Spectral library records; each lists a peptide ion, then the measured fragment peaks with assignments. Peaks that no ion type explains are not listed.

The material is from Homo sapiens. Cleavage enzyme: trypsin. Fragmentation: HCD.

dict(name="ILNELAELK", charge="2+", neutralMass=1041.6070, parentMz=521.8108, peak_list=[(84.045, 1125, "immonium E-H2O"), (84.082, 807, "immonium K-NH3"), (86.097, 9999, "immonium L/I"), (87.056, 273, "immonium N"), (102.056, 1971, "immonium E"), (129.103, 3371, "y1-H2O"), (130.087, 211, "y1-NH3"), (147.113, 342, "y1"), (199.181, 1710, "a2"), (227.176, 579, "b2"), (260.199, 331, "y2"), (341.219, 210, "b3"), (357.179, 294, "int LNE"), (460.280, 241, "y4"), (702.404, 209, "y6"), (816.449, 766, "y7")])
Match confidence: 99%

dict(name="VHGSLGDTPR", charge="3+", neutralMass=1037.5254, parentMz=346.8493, peak_list=[(72.082, 5605, "immonium V"), (74.061, 2203, "immonium T"), (86.097, 9999, "immonium L/I"), (88.040, 2252, "immonium D"), (110.072, 8608, "immonium H"), (112.088, 1093, "immonium R-NH3"), (175.120, 4365, "y1"), (237.136, 1739, "b2"), (258.147, 778, "int GSL"), (272.173, 3471, "y2"), (373.223, 1587, "y3"), (381.188, 1206, "b4"), (476.264, 1885, "b5-H2O"), (488.248, 790, "y4"), (527.259, 737, "y5-H2O"), (545.271, 762, "y5")])
Match confidence: 99%

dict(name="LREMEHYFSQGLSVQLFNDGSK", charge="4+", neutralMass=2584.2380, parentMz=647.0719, peak_list=[(258.146, 1560, "int GLS"), (291.167, 1874, "y3"), (480.223, 1467, "b7(2+)"), (520.234, 1794, "y5"), (661.305, 1529, "b10(2+)"), (667.304, 4816, "y6"), (689.815, 5497, "b11(2+)"), (746.360, 1617, "b12(2+)"), (780.391, 3942, "y7"), (780.867, 4765, "b13-H2O(2+)"), (781.375, 5273, "b13-H2O(2+)+i"), (789.873, 1435, "b13(2+)"), (790.373, 1832, "b13(2+)+i"), (796.377, 1870, "b6"), (891.427, 2035, "y8-NH3"), (908.447, 1850, "y8"), (959.440, 1366, "b7"), (1007.526, 9999, "y9")])
Match confidence: 90%

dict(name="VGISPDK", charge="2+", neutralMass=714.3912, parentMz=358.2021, peak_list=[(70.066, 2444, "immonium P"), (72.082, 9999, "immonium V"), (84.082, 3321, "immonium K-NH3"), (86.097, 3671, "immonium L/I"), (101.108, 299, "immonium K"), (129.103, 4369, "a2"), (130.087, 3755, "y1-NH3"), (147.113, 5429, "y1"), (157.098, 1216, "b2"), (240.135, 1194, "int GIS-H2O"), (258.145, 5802, "int GIS"), (262.142, 458, "y2"), (300.122, 325, "int SPD"), (341.186, 338, "y3-H2O"), (428.217, 342, "y4-H2O"), (446.225, 1954, "y4"), (559.313, 360, "y5"), (616.333, 2439, "y6")])
Match confidence: 98%